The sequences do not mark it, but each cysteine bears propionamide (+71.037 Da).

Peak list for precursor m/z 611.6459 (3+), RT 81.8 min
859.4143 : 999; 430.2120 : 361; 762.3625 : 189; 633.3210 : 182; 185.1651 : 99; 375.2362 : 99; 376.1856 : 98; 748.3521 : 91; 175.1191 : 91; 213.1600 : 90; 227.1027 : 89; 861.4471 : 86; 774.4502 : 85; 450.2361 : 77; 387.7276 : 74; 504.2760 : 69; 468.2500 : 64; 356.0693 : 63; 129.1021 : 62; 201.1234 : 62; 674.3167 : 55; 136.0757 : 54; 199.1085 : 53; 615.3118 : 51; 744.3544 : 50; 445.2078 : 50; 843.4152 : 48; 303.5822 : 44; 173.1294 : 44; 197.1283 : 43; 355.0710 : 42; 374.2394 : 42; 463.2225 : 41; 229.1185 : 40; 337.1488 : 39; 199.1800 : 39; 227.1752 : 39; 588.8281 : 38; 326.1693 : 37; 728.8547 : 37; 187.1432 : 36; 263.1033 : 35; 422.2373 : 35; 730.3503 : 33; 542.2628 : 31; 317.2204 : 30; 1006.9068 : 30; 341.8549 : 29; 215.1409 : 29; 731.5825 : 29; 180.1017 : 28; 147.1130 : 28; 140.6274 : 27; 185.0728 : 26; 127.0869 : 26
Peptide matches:
1) EGVSLFDLLPEEESLR (confidence 99%)
Chemical formula: C81H129N19O29
Error: -2.4 ppm
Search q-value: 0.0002
Protein match: Carbonic anhydrase 4 (CA4, Q95323)
Taxon: Bos taurus
Precursor neutral mass: 1831.916 Da
Peaks accounted for:
173.1294	internal-SL-CO
175.1191	y1
199.1085	internal-PE-CO
199.1800	internal-LL-CO
201.1234	internal-SL
227.1027	internal-PE
227.1752	internal-LL
229.1185	internal-DL
263.1033	internal-FD
375.2362	y3
376.1856	internal-LFD
430.2120	y7++
463.2225	internal-SLFD
468.2500	b5-H2O
504.2760	y4
615.3118	b6-H2O
633.3210	b6
730.3503	b7-H2O
744.3544	y6-H2O
748.3521	b7
762.3625	y6
843.4152	b8-H2O
859.4143	y7
861.4471	b8

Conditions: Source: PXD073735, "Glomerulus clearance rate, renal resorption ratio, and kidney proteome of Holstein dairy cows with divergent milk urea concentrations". Sample from Bos taurus. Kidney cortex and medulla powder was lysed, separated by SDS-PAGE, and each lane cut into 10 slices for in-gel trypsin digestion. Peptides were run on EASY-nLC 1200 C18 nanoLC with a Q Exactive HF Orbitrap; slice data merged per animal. Recorded for this sample: strain: German Holstein; material: kidney cortex and medulla; medium: total mixed ration, 15% crude protein. Proteins were subjected to digestion with trypsin. Spectra were acquired on Q Exactive HF.